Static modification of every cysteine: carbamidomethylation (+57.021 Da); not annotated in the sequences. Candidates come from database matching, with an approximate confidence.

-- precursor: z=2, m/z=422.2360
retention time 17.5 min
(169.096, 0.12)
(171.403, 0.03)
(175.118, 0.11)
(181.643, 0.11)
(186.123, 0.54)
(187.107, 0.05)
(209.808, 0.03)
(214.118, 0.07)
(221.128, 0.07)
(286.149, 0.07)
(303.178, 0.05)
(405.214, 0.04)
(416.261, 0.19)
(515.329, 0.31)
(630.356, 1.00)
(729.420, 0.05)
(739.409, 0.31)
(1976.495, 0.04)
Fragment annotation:
175.118,y1
303.178,y2
416.261,y3
515.329,y4
630.356,y5
729.420,y6
214.118,b2
286.149,y2-17
186.123,a2
Rank 1: NVDVLQR
Estimated confidence: 99%
Molecular formula: C35H62N12O12
Theoretical neutral mass: 842.4610 Da
Precursor mass error: -4.2 ppm
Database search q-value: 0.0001
Protein match: Chromatin structure-remodeling complex subunit RSC2 (RSC2, Q06488)
Position in protein: 758-764
Precursor neutral mass: 842.457 Da
Residues the ladder does not order: none

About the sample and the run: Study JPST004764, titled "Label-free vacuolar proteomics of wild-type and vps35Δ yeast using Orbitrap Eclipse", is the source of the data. Source species: Saccharomyces cerevisiae. Peptides were generated by digestion with trypsin. The measurements used Orbitrap Eclipse as the mass spectrometer and HCD for fragmentation.